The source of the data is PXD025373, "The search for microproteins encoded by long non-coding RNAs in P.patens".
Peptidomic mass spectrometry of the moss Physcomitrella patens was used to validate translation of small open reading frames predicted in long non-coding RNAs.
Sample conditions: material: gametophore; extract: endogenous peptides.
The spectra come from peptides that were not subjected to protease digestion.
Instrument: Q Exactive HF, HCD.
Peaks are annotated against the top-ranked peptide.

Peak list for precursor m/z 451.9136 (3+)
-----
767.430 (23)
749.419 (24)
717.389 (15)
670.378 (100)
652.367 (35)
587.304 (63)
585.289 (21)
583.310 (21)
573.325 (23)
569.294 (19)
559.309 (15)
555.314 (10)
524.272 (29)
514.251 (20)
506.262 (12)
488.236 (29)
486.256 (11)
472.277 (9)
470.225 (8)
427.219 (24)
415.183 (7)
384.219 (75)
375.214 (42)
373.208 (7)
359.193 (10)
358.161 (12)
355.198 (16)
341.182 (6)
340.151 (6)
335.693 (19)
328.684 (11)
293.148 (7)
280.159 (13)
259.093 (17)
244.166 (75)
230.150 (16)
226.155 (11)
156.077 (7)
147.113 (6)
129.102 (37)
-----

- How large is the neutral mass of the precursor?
  1352.719 Da, the result of (m/z minus 1.00728) times 3.

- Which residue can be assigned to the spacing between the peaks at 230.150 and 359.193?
  Spacing 129.043 -> glutamate (E), residue mass 129.043.

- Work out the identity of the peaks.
  - y1, 147.113
- y2, 244.166
- y3, 373.208
- y4, 472.277
- y5, 573.325
- y6, 670.378
- y6++, 335.693
- y7, 767.430
- y7++, 384.219
- b2, 230.150
- b3, 359.193
- b4, 488.236
- b5, 587.304
- y1-H2O, 129.102
- y2-H2O, 226.155
- y3-H2O, 355.198
- y5-H2O, 555.314
- y6-H2O, 652.367
- y7-H2O, 749.419
- y7-H2O++, 375.214
- b3-H2O, 341.182
- b4-H2O, 470.225
- b5-H2O, 569.294
- a5, 559.309
- int. EE, 259.093
- int. EEV-H2O, 340.151
- int. EEV, 358.161
- int. PTVE, 427.219
- int. KEEV, 486.256
- int. PPTVE, 524.272

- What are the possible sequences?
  {"TKEEVPPTVEPK": 0.99}

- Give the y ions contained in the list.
  y1, y2, y3, y4, y5, y6 and y7.

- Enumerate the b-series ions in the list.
  b2, b3, b4 and b5.

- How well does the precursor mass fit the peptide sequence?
  Expected m/z 451.9135; deviation +0.2 ppm.